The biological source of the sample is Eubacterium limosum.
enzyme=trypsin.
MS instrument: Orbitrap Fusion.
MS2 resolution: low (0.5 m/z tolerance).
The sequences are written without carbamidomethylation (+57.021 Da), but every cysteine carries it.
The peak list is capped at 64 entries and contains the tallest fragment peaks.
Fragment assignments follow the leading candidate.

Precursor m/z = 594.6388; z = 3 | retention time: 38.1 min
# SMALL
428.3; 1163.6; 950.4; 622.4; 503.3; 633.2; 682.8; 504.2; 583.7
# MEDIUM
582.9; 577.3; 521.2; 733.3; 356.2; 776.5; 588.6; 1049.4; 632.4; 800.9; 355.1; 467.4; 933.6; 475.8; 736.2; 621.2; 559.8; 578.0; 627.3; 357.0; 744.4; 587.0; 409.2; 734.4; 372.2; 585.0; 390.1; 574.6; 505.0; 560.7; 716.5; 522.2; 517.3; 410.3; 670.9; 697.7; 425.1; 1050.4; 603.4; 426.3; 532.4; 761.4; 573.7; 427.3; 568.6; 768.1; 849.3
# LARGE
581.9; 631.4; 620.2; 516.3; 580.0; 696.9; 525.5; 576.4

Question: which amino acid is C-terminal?
K (lysine).

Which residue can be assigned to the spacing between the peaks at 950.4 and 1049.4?
Spacing 99.0 -> valine (V), residue mass 99.1.

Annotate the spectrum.
y3 390.1; y4 521.2; y5 620.2; y6 733.3; y8 933.6; y8²⁺ 467.4; y13²⁺ 776.5; b6 736.2; b7 849.3; b7²⁺ 425.1; b8 950.4; b8²⁺ 475.8; b9 1049.4; b9²⁺ 525.5; b10²⁺ 581.9; b11²⁺ 631.4; b12²⁺ 696.9; b13²⁺ 761.4; b9-H2O²⁺ 516.3; precursor-H2O³⁺ 588.6; y4 iso1 522.2; y5 iso1 621.2; y6 iso1 734.4; b9 iso1 1050.4

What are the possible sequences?
#1 TELDNYITVLVMENK: 99%

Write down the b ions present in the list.
b6, b7, b8, b9, b10, b11, b12 and b13.

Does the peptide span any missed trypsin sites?
None were missed.

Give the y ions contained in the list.
y3, y4, y5, y6, y8 and y13.

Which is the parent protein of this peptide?
Glutathione biosynthesis bifunctional protein GshAB (gshAB, A0ABT5UR98), residues 495 to 509.